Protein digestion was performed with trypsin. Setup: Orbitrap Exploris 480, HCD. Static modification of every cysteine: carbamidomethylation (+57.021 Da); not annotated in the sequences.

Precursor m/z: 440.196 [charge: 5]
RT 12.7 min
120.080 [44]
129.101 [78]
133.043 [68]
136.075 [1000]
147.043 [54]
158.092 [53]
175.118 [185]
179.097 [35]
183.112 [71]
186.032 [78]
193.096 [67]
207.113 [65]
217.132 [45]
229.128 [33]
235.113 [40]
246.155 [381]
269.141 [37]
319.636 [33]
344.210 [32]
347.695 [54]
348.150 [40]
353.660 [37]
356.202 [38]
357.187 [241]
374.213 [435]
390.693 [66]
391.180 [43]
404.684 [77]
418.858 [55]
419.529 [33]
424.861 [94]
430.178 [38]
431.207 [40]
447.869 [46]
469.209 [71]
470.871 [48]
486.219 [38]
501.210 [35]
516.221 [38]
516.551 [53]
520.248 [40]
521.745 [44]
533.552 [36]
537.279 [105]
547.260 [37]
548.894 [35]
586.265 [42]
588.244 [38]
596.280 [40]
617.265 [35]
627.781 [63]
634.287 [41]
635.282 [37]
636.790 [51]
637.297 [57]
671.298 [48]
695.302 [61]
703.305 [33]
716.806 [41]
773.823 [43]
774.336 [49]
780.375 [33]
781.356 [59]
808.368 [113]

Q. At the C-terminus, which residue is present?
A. R = arginine.

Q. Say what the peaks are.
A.
  175.118 y1
  246.155 y2
  374.213 y3
  537.279 y4
  269.141 y4^2+
  501.210 b4
  319.636 b5^2+
  348.150 b6^2+
  808.368 b7
  404.684 b7^2+
  521.745 b9^2+
  586.265 b10^2+
  391.180 b10^3+
  636.790 b11^2+
  424.861 b11^3+
  716.806 b12^2+
  773.823 b13^2+
  516.221 b13^3+
  158.092 y1-17
  229.128 y2-17
  356.202 y3-18
  357.187 y3-17
  179.097 y3-17^2+
  520.248 y4-17
  634.287 y5-17
  627.781 b11-18^2+
  207.113 a2
  780.375 a7
  133.043 C(cam) immonium
  136.075 Y immonium
  516.551 b13^3+ 13C
  637.297 b11^2+ 13C

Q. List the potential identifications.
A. YAHEHGIPHETCNNYQAR
Estimated confidence: 90%

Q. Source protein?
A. Cathepsin Z-1 (cpz-1, G5EGP8), residues 147 to 164.

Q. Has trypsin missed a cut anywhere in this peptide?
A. None present.